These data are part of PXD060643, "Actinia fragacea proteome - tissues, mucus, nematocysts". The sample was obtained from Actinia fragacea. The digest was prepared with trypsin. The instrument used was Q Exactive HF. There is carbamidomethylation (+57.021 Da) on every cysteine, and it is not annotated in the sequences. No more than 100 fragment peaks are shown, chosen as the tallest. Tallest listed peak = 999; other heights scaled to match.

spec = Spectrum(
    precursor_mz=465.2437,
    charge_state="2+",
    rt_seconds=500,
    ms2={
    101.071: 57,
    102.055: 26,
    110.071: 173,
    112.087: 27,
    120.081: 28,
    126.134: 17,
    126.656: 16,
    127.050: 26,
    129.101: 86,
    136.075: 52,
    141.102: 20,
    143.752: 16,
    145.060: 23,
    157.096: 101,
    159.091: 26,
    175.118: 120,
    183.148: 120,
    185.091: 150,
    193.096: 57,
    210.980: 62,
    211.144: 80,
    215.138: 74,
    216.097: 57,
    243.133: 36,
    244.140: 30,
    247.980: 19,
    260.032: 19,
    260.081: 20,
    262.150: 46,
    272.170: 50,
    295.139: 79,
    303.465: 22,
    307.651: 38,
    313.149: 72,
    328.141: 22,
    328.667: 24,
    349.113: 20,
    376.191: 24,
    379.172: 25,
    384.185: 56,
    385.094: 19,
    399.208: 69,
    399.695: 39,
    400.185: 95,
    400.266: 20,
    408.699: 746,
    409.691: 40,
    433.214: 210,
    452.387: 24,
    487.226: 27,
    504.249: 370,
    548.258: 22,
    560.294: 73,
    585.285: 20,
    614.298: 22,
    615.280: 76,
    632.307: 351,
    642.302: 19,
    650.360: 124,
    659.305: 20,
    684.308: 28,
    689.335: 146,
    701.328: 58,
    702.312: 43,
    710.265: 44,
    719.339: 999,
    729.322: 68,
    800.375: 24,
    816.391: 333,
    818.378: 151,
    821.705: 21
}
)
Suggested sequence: IPSQAGNSR
Match confidence: confident
Modified residues: none; Precursor error: +0.2 ppm; Bond coverage: 8 of 8; Observed mass: 928.473 Da; Cleavage: one end was not made by the enzyme; Residues the ladder does not order: none
Peaks accounted for: 101.071 (imm. Q), 112.087 (imm. R-NH3), 157.096 (PS-CO internal), 175.118 (y1), 183.148 (a2), 185.091 (PS internal), 211.144 (b2), 216.097 (SQ internal), 244.140 (y2-H2O), 262.150 (y2), 295.139 (PSQ-H2O internal), 307.651 (y6-H2O^2), 313.149 (PSQ internal), 376.191 (y3), 384.185 (PSQA internal), 399.695 (y8-H2O^2), 400.185 (y8-NH3^2), 408.699 (y8^2), 433.214 (y4), 487.226 (y5-NH3), 504.249 (y5), 614.298 (y6-H2O), 615.280 (y6-NH3), 632.307 (y6), 701.328 (y7-H2O), 702.312 (y7-NH3), 719.339 (y7), 816.391 (y8)